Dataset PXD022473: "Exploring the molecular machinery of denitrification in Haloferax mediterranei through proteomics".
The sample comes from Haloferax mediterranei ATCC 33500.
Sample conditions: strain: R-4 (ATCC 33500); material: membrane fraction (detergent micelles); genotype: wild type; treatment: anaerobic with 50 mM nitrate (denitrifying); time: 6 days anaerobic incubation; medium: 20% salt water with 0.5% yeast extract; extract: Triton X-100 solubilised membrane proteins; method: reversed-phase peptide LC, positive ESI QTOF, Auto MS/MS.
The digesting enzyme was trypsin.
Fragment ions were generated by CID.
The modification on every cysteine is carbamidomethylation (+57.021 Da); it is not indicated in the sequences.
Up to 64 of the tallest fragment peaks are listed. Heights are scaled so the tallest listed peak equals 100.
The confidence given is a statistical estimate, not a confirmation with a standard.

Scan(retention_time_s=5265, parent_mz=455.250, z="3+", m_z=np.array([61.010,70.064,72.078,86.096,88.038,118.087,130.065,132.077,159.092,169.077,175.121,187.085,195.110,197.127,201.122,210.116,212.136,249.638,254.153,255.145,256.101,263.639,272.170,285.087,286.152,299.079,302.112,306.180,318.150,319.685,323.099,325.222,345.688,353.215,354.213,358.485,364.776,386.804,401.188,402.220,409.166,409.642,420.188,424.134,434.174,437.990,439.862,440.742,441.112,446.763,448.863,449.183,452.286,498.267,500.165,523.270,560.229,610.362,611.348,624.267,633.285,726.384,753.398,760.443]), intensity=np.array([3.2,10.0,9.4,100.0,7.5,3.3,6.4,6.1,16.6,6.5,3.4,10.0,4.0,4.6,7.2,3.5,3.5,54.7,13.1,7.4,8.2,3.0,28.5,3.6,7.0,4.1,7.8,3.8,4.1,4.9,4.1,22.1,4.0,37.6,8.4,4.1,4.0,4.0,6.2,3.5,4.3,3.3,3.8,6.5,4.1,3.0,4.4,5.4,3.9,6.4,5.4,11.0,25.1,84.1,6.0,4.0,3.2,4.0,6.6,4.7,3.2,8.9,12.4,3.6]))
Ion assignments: imm P = 70.064, imm V = 72.078, imm L/I = 86.096, imm D = 88.038, imm W = 159.092, y1+ = 175.121, b2+ = 197.127, y4++ = 249.638, b3+ = 254.153, y2-NH3+ = 255.145, y2+ = 272.170, int. WD = 302.112, y5++ = 306.180, a4+ = 325.222, b4+ = 353.215, b5+ = 452.286, y4+ = 498.267, y5+ = 611.348, y6+ = 726.384, b7+ = 753.398
Peptide call: (+26)-LGGVVWDLPEPR - fairly confident
PTMs: an acetaldehyde adduct on the N-terminus
Theoretical neutral mass: 1362.7296 Da
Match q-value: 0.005
Order not fixed by the main ion series: L1-G2, P9-E10